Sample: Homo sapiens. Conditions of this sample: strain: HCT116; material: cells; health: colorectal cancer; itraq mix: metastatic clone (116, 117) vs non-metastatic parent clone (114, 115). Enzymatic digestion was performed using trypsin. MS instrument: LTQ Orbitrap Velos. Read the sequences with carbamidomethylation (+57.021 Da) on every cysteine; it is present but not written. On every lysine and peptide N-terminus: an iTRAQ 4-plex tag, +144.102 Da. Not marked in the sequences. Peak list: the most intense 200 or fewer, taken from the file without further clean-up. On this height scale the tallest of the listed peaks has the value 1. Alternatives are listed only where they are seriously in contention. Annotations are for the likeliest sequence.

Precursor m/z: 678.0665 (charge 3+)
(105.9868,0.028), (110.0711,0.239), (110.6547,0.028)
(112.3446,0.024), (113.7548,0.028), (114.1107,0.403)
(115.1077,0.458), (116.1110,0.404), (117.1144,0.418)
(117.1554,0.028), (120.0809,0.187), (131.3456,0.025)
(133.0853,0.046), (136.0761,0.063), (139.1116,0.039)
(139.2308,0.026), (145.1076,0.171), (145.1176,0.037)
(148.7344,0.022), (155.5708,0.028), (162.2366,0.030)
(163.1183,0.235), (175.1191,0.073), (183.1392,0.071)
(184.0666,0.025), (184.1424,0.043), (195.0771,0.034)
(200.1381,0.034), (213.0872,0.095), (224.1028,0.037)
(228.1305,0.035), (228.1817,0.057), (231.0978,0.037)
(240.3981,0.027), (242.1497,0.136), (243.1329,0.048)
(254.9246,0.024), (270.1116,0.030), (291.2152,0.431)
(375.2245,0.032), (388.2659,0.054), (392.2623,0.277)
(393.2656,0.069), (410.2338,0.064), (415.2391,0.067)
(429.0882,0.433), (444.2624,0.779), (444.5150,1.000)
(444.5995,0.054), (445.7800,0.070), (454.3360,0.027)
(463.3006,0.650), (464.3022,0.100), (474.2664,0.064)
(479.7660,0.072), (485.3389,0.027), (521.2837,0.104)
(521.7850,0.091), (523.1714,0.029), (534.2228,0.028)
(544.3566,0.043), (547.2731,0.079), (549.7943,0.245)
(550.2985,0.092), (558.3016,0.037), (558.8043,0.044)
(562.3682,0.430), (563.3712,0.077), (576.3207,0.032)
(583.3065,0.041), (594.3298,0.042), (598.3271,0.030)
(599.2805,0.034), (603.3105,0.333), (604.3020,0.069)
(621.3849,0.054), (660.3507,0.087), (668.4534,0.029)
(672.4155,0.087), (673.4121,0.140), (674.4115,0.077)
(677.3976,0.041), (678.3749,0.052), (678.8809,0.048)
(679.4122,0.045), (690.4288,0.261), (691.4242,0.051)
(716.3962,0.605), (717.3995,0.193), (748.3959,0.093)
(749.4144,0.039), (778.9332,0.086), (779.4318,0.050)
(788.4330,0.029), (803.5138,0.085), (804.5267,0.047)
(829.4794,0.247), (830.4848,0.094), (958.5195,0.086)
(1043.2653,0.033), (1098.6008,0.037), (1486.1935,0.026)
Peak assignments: 463.30 (y3); 716.40 (b5); 115.11 (reporter ion); 291.22 (y1); 562.37 (y4); 117.11 (reporter ion); 116.11 (reporter ion); 114.11 (reporter ion); 603.31 (b4); 392.26 (y2); 690.43 (y5); 829.48 (b6); 717.40 (b5 M+1); 145.11 (tag ion); 464.30 (y3 M+1); 830.48 (b6 M+1); 958.52 (b7); 803.51 (y6); 563.37 (y4 M+1); 393.27 (y2 M+1); 474.27 (b3); 691.42 (y5 M+1); 804.53 (y6 M+1); 544.36 (y4-18)
Best match: TVEELLETGLIQVATK
Match probability: 0.99
Modifications: only the fixed ones | Elemental formula: C85[13C]6H158N20[15N]2O29 | Precursor mass error: +3.4 ppm | Matched intensity: 47% | Bond coverage: 11 of 15 | Taxon: Homo sapiens | Order taken from the database: T1-E3, T8-L10